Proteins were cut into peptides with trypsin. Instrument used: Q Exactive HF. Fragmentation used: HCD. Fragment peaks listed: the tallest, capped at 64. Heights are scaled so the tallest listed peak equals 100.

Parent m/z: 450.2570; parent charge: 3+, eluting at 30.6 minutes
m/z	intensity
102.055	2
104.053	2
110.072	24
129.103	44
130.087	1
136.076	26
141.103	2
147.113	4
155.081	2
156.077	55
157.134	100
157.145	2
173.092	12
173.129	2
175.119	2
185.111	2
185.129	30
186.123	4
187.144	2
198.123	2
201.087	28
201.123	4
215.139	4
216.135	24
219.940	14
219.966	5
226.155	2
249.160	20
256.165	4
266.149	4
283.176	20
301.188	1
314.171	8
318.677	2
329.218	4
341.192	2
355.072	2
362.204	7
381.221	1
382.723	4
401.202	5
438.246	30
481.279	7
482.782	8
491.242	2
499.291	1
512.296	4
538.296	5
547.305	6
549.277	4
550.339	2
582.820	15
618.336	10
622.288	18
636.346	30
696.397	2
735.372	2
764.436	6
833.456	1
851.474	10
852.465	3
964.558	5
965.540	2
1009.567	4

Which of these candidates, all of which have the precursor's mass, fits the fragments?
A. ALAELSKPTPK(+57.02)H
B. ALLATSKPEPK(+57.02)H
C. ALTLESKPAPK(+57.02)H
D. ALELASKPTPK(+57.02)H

Option A.

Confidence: probable
Peak labels: immonium E at 102.06; immonium H at 110.07; y1 at 156.08; a2 at 157.13; internal AE-CO at 173.09; internal LS-CO at 173.13; b2 at 185.13; internal SK-H2O at 198.12; internal AE at 201.09; internal LS at 201.12; internal SK at 216.14; internal KP at 226.16; b3 at 256.17; internal PK(+57.02) at 283.18; internal LAE at 314.17; y5^2+ at 318.68; internal LSK at 329.22; y2 at 341.19; y6^2+ at 382.72; internal AELS at 401.20; y3 at 438.25; internal PTPK(+57.02) at 481.28; y8^2+ at 482.78; y9-H2O^2+ at 538.30; y9^2+ at 547.31; y10^2+ at 582.82; y5-H2O at 618.34; y5 at 636.35; b7-NH3 at 696.40; y6 at 764.44; y7-H2O at 833.46; y7 at 851.47; y8 at 964.56